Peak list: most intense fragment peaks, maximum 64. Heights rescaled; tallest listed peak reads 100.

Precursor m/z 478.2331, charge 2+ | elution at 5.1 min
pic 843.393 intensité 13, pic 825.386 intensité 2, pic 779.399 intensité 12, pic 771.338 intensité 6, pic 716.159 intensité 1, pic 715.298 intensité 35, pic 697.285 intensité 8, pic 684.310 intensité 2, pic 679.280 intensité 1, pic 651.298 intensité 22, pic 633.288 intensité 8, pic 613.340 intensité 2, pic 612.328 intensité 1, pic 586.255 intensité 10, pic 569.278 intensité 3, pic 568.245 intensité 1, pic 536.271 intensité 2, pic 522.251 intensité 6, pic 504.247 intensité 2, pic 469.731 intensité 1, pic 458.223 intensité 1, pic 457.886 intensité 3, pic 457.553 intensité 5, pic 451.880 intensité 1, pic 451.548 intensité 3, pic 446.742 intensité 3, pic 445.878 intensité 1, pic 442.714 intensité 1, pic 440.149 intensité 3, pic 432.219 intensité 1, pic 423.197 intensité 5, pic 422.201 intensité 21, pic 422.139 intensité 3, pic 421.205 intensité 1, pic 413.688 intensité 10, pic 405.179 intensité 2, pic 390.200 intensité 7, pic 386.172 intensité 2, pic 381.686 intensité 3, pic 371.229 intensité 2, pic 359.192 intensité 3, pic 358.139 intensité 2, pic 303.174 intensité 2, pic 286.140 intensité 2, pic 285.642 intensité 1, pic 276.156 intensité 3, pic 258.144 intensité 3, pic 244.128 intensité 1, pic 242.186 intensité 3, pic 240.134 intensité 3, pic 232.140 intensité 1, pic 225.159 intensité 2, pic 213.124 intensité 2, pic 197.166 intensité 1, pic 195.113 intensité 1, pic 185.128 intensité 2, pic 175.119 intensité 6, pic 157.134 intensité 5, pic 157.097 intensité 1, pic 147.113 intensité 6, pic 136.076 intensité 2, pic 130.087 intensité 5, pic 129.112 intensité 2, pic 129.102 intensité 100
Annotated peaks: 129.112 -> R immonium, 157.134 -> a2, 175.119 -> y1, 185.128 -> b2, 303.174 -> y2, 386.172 -> y6++, 432.219 -> y3, 442.714 -> y7++, 569.278 -> y4, 684.310 -> y5, 771.338 -> y6
Candidate: ALSDHEQR, 90%
Modified residues: none
Molecular formula: C38H62N14O15
Precursor error: -0.3 ppm
Share of listed intensity explained: 8%
Backbone bonds with an ion: 7 of 7
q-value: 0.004
Peptide ends: one end was not made by the enzyme
Stretches of unproven order: none

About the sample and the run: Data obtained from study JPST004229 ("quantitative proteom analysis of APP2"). Sample species: Arabidopsis thaliana. Proteolysis was carried out with trypsin. Run on Orbitrap Exploris 480, fragmented with HCD.